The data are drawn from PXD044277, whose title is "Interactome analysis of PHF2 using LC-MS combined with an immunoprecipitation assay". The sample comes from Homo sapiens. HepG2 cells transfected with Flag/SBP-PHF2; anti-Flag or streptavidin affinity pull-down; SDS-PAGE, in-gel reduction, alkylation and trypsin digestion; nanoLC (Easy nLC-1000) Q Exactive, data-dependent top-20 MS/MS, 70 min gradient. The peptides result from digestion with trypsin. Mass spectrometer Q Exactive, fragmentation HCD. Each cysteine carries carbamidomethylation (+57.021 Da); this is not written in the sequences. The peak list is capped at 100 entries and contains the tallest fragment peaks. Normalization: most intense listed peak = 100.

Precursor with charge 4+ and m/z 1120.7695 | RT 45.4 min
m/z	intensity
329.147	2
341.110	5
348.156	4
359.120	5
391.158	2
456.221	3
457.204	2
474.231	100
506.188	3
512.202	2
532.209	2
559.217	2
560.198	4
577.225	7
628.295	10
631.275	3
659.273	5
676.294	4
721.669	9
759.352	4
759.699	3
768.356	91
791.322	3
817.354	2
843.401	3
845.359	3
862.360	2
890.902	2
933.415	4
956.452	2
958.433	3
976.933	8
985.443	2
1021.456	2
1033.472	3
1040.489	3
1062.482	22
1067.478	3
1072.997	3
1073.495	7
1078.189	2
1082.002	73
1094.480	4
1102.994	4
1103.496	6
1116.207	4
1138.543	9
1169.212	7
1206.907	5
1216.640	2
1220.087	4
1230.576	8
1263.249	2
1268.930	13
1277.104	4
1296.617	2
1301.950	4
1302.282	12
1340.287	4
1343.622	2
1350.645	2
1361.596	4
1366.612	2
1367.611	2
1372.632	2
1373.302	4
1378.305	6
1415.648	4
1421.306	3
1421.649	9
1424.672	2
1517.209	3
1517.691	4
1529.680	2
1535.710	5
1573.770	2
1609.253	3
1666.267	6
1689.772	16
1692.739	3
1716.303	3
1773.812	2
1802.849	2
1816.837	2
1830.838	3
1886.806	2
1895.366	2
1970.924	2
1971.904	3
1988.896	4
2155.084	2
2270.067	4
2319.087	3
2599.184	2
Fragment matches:
- 329.147: internal NDV
- 341.110: internal END-H2O
- 348.156: b_3
- 359.120: internal END
- 456.221: y_4-H2O
- 457.204: y_4-NH3
- 474.231: y_4
- 506.188: internal FEND
- 559.217: b_5-H2O
- 560.198: b_5-NH3
- 577.225: b_5
- 628.295: internal PLSSQD
- 659.273: b_6-NH3
- 676.294: b_6
- 721.669: y_19^3
- 759.352: y_20^3
- 768.356: y_13^2
- 791.322: b_7
- 862.360: b_8
- 890.902: b_15^2
- 933.415: y_16^2
- 958.433: b_9-NH3
- 976.933: y_17^2
- 1021.456: b_17^2
- 1033.472: y_18^2
- 1072.997: y_19-H2O^2
- 1073.495: y_19-NH3^2
- 1082.002: y_19^2
- 1094.480: b_18-NH3^2
- 1102.994: b_18^2
- 1103.496: b_18^2 iso1
- 1138.543: y_20^2
- 1169.212: y_29^3
- 1206.907: y_30^3
- 1220.087: y_21^2
- 1230.576: y_31^3
- 1268.930: y_32^3
- 1277.104: y_22^2
- 1301.950: y_33^3
- 1302.282: y_33^3 iso1
- 1340.287: y_34^3
- 1350.645: y_23^2
- 1367.611: y_11
- 1378.305: y_35^3
- 1415.648: b_24^2
- 1421.306: y_36^3
- 1421.649: y_36^3 iso1
- 1517.691: y_13-H2O
- 1535.710: y_13
Candidate: AFENDVDALCNLRDFFNYLPLSSQDPAPVRECHDPSDR [99%]
Calculated mass: 4479.0284 Da | Error: +4.6 ppm | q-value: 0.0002 | From protein: Propionyl-CoA carboxylase beta chain, mitochondrial (PCCB, P05166) | Species: Homo sapiens